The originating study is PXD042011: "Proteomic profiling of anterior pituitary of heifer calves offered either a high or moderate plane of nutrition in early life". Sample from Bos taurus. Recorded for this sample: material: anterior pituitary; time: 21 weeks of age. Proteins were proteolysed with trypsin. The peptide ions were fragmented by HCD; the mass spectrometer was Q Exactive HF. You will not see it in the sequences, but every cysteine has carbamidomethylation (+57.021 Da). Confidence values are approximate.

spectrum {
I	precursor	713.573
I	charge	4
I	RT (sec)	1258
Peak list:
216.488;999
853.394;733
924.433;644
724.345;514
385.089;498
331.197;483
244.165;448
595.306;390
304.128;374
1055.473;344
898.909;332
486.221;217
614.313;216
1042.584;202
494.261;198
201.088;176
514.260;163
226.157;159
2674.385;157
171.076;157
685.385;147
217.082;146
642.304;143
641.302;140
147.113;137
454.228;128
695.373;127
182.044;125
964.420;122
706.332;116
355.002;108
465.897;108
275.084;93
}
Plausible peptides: {"IERDSREHEEPTTSEMAEETYSPK": "90%"}
Mods: none; Formula: C117H183N33O48S; Intensity explained: 58%; Organism: Bos taurus; Measured neutral mass: 2850.263 Da
Peak identities:
853.394	y(7)
924.433	y(8)
724.345	y(6)
331.197	y(3)
244.165	y(2)
595.306	y(5)
1055.473	y(9)
898.909	b(15)^2
494.261	y(4)
201.088	internal AE
514.260	b(4)
226.157	y(2)-H2O
217.082	internal SE
641.302	b(10)^2
147.113	y(1)
964.420	b(16)^2
706.332	y(6)-H2O